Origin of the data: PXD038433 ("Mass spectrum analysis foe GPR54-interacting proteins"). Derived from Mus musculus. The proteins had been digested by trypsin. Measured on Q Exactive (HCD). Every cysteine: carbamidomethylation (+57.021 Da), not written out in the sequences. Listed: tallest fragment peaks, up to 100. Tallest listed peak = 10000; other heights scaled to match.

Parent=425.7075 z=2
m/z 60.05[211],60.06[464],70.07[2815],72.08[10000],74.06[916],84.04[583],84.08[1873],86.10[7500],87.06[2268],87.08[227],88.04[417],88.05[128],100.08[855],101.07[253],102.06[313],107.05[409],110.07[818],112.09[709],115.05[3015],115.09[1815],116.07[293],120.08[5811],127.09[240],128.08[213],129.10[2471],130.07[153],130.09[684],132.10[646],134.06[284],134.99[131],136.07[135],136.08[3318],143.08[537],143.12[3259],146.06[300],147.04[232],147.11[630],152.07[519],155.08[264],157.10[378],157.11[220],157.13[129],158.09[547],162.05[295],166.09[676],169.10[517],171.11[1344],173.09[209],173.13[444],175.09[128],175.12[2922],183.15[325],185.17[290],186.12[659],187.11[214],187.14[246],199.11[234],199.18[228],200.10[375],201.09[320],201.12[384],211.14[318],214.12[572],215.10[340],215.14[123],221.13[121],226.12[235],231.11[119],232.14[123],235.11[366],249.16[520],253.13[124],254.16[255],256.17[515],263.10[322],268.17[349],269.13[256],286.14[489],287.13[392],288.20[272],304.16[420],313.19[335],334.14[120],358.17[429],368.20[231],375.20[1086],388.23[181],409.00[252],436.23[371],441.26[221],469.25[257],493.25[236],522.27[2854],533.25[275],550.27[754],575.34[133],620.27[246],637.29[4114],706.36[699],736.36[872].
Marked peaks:
m/z 175.12: y1 +R
m/z 304.16: y2 +E
m/z 375.20: y3 +A
m/z 522.27: y4 +F
m/z 637.29: y5 +D
m/z 736.36: y6 +V
m/z 115.05: b1 +[+43.0058]-A
m/z 214.12: b2 +V
m/z 157.11: y1-H2O
m/z 158.09: y1-NH3
m/z 287.13: y2-NH3
m/z 358.17: y3-NH3
m/z 620.27: y5-NH3
m/z 87.06: a1
m/z 186.12: a2
m/z 173.09: internal-AE-CO
m/z 187.11: internal-VD-CO
m/z 201.09: internal-AE
m/z 215.10: internal-VD
m/z 235.11: internal-DF-CO
m/z 263.10: internal-DF
m/z 334.14: internal-DFA
m/z 72.08: V immonium
m/z 84.04: E-H2O immonium
m/z 88.04: D immonium
m/z 102.06: E immonium
m/z 112.09: R-NH3 immonium
m/z 120.08: F immonium
Putative peptide: [+43.0058]-AVDFAER (confidence 85%)
Formula: C36H55N11O13
Theoretical neutral mass: 849.3981 Da
Precursor mass error: +2.8 ppm
Share of listed intensity explained: 47%
Bonds covered: 6 of 6
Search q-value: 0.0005
Measured neutral mass: 849.400 Da
Stretches of unproven order: none